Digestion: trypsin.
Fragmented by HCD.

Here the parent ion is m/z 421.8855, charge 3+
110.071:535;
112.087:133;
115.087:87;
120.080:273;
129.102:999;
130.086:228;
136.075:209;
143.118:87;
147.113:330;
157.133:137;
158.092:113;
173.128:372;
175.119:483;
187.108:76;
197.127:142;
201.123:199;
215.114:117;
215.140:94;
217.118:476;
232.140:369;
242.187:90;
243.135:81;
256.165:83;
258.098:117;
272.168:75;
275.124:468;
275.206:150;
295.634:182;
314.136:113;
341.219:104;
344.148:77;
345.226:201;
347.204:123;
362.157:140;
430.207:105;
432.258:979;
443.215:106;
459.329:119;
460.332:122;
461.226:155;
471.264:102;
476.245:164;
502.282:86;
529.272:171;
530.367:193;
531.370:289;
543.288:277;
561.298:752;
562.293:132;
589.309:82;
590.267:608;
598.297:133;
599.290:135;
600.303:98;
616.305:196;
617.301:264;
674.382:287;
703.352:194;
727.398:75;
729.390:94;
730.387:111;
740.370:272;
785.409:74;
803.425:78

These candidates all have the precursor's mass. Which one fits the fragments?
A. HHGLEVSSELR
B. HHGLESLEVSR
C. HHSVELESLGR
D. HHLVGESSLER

C, HHSVELESLGR. Count of matched b and y ions: 2 for A, 2 for B, 13 for C and 2 for D.

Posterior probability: 99%
Fragment annotation:
110.071: immonium H
112.087: immonium R-NH3
158.092: y1-NH3
173.128: internal SL-CO
175.119: y1
187.108: internal SV
201.123: internal SL
215.114: y2-NH3
215.140: internal EL-CO
232.140: y2
243.135: internal EL
275.124: b2
295.634: b5++
344.148: b3-H2O
345.226: y3
362.157: b3
432.258: y4
443.215: b4-H2O
461.226: b4
543.288: y5-H2O
561.298: y5
590.267: b5
674.382: y6
703.352: b6
785.409: y7-H2O
803.425: y7